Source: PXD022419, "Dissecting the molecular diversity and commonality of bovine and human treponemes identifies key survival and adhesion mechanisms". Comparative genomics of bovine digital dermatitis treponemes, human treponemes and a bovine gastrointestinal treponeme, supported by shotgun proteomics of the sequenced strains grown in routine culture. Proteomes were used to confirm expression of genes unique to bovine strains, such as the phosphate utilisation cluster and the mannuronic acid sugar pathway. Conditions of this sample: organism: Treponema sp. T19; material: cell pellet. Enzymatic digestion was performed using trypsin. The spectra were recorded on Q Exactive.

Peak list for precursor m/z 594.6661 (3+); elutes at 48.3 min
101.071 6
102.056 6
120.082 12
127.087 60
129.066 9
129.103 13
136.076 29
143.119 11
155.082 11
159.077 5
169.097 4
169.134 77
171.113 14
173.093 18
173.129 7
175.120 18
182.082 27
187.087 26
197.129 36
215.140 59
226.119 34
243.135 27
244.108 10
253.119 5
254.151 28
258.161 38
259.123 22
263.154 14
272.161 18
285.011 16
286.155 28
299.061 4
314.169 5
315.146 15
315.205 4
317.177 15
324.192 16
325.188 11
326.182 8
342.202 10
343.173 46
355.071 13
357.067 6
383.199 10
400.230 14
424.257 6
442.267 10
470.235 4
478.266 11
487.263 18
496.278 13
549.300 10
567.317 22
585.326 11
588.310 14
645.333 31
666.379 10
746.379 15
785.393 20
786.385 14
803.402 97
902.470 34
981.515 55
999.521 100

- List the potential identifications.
  EIVATAVVPVGTGTSGPAR - high, 99%

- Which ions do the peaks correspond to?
  102.056 (a1); 127.087 (internal GP-CO); 143.119 (internal VA-CO); 155.082 (internal GP); 159.077 (internal GT); 169.097 (internal PA); 169.134 (internal VP-CO); 171.113 (internal VA); 173.093 (internal AT); 175.120 (y1); 197.129 (internal VP); 215.140 (a2); 226.119 (internal GPA); 243.135 (b2); 254.151 (internal PVG); 272.161 (internal VAT); 324.192 (b3-H2O); 326.182 (y3-NH3); 342.202 (b3); 400.230 (y4); 470.235 (y5-NH3); 487.263 (y5); 496.278 (b5-H2O); 567.317 (b6-H2O); 585.326 (b6); 588.310 (y6); 645.333 (y7); 666.379 (b7-H2O); 746.379 (y8); 785.393 (y9-H2O); 803.402 (y9); 902.470 (y10); 981.515 (y11-H2O); 999.521 (y11)

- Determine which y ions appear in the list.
  y1, y4, y5, y6, y7, y8, y9, y10 and y11.

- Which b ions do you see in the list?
  b2, b3 and b6.

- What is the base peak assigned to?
  m/z 999.521 is assigned as y11, that is, the last 11 residues (PVGTGTSGPAR), charge 1+.

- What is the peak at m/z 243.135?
  Ion b2 is the peak at m/z 243.135: the first 2 residues (EI), charge 1+.